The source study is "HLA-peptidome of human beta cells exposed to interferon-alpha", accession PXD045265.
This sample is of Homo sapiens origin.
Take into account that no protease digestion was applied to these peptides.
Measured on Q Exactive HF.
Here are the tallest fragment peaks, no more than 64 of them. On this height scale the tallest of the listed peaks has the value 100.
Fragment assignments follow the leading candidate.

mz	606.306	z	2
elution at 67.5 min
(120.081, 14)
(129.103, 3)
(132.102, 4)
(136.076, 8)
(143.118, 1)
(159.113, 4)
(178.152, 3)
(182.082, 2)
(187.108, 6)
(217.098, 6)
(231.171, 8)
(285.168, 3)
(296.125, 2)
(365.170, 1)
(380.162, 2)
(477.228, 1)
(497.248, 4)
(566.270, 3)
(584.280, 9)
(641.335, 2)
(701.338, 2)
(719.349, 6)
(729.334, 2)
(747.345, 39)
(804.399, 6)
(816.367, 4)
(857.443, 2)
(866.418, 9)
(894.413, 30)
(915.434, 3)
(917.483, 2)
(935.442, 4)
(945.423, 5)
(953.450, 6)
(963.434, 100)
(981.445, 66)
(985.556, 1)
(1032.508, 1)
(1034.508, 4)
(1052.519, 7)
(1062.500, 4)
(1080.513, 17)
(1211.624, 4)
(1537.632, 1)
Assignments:
- 132.102: y1+
- 231.171: y2+
- 285.168: b2+
- 497.248: b4+
- 584.280: b5+
- 747.345: b6+
- 894.413: b7+
- 981.445: b8+
- 1080.513: b9+
- 566.270: b5-H2O+
- 729.334: b6-H2O+
- 365.170: b6-H2O++
- 963.434: b8-H2O+
- 1062.500: b9-H2O+
- 719.349: a6+
- 866.418: a7+
- 953.450: a8+
- 1052.519: a9+
- 159.113: int SV-CO
- 187.108: int SV
- 120.081: immonium F
- 136.076: immonium Y
Putative peptide: RQPDSYFSVL (0.99)
Modifications: none
Chemical formula: C55H82N14O17
Theoretical neutral mass: 1210.5982 Da
Intensity explained: 85%
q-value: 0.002
Source protein: Cysteine protease ATG4B (ATG4B, Q9Y4P1)
Taxon: Homo sapiens
Order not fixed by the main ion series: R1-Q2, P3-D4